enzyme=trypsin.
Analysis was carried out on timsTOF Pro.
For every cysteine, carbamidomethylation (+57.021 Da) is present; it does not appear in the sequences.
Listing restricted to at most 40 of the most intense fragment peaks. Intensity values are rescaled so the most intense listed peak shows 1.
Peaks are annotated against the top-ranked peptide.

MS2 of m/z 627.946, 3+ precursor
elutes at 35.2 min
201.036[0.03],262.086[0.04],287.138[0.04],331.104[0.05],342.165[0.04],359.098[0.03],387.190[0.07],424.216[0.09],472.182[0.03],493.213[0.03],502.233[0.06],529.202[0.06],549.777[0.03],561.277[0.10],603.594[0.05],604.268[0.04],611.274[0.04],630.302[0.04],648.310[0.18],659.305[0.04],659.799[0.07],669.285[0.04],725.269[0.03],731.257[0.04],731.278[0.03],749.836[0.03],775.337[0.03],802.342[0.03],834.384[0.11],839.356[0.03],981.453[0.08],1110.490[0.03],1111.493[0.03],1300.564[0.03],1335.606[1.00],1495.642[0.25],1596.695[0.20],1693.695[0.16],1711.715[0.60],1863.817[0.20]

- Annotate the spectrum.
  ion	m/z
y3 +YNK	424.22
y4 +H	561.28
y5 +S	648.31
y6 +W	834.38
y7 +F	981.45
y8 +E	1110.49
y10 +PQ	1335.61
y11 +C	1495.64
y12 +T	1596.70
y13 +D	1711.72
b4	387.19
y5-H2O	630.30
y9-NH3++	611.27
y10-H2O++	659.31
y10-NH3++	659.80
y13-H2O	1693.70
b5-H2O	529.20
b13-H2O++	802.34
TC internal	262.09
PQEFWS internal	775.34
y8 isotope	1111.49

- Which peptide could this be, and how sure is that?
  GLDTCPQEFWSHYNK
Match probability: 0.99